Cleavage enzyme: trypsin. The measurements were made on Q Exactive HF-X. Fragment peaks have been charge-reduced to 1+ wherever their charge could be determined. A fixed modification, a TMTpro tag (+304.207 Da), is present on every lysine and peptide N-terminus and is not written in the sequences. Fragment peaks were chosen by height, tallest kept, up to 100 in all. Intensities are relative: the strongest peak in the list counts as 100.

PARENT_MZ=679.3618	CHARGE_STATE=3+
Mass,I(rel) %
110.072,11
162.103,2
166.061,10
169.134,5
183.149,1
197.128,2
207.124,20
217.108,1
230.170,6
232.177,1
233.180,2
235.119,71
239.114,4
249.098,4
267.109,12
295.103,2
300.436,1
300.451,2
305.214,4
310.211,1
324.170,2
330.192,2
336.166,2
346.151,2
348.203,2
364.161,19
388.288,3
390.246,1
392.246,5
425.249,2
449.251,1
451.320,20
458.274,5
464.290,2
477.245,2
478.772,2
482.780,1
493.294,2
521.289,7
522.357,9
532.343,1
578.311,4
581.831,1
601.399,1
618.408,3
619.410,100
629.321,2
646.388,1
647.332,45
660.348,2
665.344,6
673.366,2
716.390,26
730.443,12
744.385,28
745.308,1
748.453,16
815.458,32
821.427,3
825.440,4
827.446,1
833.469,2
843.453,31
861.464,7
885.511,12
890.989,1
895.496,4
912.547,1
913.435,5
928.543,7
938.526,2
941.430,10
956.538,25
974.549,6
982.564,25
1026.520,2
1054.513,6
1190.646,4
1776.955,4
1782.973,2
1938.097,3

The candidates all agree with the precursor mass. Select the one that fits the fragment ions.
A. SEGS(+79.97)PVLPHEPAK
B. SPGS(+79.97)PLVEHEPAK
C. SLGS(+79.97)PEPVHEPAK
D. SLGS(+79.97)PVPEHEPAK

A, sequence SEGS(+79.97)PVLPHEPAK. Matched b and y ions per candidate: 14 for A, 7 for B, 7 for C and 7 for D.

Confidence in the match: very strong
Peak identities: 110.072 = Imm-H, 169.134 = PV-28 internal, 197.128 = PV internal, 207.124 = PH-28 internal, 235.119 = PH internal, 239.114 = HE-28 internal, 249.098 = HE-18 internal, 267.109 = HE internal, 305.214 = intact tag, 310.211 = y3^2, 346.151 = PHE-18 internal, 348.203 = LPH internal, 364.161 = PHE internal, 392.246 = b1, 451.320 = y1, 477.245 = LPHE internal, 482.780 = y6-18^2, 493.294 = a2, 521.289 = b2, 522.357 = y2, 578.311 = b3, 601.399 = y3-18, 619.410 = y3, 646.388 = y9^2, 647.332 = b4-98, 660.348 = b10-98^2, 673.366 = PVLPHE internal, 730.443 = y4-18, 744.385 = b5-98, 745.308 = b4, 748.453 = y4, 843.453 = b6-98, 885.511 = y5, 913.435 = a6, 941.430 = b6, 956.538 = b7-98, 982.564 = y6, 1026.520 = a7, 1054.513 = b7, 1190.646 = b9-98